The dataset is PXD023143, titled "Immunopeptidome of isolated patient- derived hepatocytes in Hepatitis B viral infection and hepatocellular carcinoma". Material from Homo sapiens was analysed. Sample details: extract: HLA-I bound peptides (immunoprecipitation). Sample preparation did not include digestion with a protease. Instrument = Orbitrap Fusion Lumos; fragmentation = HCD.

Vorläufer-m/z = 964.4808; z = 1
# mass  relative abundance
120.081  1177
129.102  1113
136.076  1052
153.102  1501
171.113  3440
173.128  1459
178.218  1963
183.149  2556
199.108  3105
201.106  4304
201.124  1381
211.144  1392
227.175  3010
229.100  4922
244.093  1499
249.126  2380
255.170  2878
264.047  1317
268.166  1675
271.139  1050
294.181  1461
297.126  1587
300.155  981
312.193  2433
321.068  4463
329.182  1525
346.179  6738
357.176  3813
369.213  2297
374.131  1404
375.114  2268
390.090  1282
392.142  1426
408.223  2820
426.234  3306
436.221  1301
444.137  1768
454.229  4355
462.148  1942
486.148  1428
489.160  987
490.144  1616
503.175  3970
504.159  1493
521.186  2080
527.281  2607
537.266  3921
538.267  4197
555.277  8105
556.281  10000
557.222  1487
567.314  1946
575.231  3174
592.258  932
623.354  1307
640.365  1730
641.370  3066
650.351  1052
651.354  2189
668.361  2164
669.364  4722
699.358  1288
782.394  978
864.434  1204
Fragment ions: [(297.126, "y2 +MF"), (199.108, "b2 +TP"), (312.193, "b3 +L"), (369.213, "b4 +G"), (426.234, "b5 +G"), (555.277, "b6 +E"), (668.361, "b7 +I"), (408.223, "b5-H2O"), (537.266, "b6-H2O"), (650.351, "b7-H2O"), (171.113, "a2"), (527.281, "a6"), (640.365, "a7"), (244.093, "internal GGE"), (268.166, "internal PLG"), (300.155, "internal GEI"), (357.176, "internal LGGE"), (454.229, "internal PLGGE"), (567.314, "internal PLGGEI"), (120.081, "immonium F")]
Peptide: TPLGGEIMF
Confidence: almost certain, 99%
Molecular formula: C44H69N9O13S
Theoretical neutral mass: 963.4736 Da
Precursor error: -0.0 ppm
Bond coverage: 6 of 8
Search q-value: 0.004
Source protein: Lon protease homolog 2, peroxisomal (LONP2, Q86WA8)
Protein's organism: Homo sapiens
Measured neutral mass: 963.474 Da
Order not shown by the fragments: T1-P2, M8-F9